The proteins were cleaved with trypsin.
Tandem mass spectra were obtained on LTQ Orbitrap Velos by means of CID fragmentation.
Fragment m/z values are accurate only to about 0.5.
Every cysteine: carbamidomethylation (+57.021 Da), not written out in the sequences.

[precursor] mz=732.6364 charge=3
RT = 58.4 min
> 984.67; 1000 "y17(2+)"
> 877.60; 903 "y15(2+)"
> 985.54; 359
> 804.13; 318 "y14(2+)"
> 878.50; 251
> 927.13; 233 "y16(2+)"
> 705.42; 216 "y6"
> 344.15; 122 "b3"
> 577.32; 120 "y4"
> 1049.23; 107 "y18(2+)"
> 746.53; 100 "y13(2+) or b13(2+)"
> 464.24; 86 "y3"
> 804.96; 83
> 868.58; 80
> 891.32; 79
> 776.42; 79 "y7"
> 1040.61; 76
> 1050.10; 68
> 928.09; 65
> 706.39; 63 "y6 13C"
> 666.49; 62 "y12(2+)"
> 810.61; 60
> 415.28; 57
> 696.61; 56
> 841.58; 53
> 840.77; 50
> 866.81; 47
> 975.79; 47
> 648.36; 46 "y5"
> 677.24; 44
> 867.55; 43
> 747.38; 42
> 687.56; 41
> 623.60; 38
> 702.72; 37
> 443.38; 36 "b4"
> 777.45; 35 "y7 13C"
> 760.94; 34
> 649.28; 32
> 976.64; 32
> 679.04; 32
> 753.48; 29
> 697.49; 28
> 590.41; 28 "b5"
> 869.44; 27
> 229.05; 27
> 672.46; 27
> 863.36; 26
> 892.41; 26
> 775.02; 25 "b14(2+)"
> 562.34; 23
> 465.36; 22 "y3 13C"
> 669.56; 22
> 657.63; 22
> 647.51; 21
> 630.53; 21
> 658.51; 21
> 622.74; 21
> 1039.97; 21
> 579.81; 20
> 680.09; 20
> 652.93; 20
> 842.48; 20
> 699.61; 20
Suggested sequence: VEDVFDCSHSEDAGAICER, 99%
Modifications: only the fixed ones
Chemical formula: C88H134N26O36S2
Theoretical neutral mass: 2194.8895 Da
Precursor error: -1.0 ppm
Intensity explained: 61%
Backbone bonds with an ion: 11 of 18
Precursor neutral mass: 2194.887 Da